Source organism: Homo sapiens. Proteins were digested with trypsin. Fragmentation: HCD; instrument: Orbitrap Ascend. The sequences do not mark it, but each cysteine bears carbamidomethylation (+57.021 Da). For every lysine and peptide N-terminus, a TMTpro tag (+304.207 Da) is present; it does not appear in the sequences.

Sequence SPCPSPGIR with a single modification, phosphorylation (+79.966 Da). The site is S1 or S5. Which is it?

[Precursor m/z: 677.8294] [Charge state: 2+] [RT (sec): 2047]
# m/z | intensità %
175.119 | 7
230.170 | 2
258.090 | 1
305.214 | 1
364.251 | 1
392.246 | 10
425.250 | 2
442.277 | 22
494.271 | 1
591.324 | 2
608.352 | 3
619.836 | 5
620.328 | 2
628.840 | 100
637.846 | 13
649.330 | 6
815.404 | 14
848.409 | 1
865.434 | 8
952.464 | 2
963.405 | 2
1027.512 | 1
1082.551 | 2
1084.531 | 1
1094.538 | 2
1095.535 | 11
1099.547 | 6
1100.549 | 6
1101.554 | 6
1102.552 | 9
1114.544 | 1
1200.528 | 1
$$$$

Answer: S5 (SPCPS[Phospho]PGIR). Take b(1) at 392.246, b(3) at 649.330 and y(8) at 963.405: this evidence fits S5 and not S1.

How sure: 98%
Fragment ions:
y(1)	175.119
int. PC	258.090
whole tag	305.214
a(1)	364.251
b(1)	392.246
y(4)-NH3	425.250
y(4)	442.277
y(6)-H3PO4	608.352
prec-H3PO4^2	628.840
b(3)	649.330
b(5)-H3PO4	815.404
y(8)-H3PO4	865.434
y(8)	963.405
b(8)-H3PO4	1082.551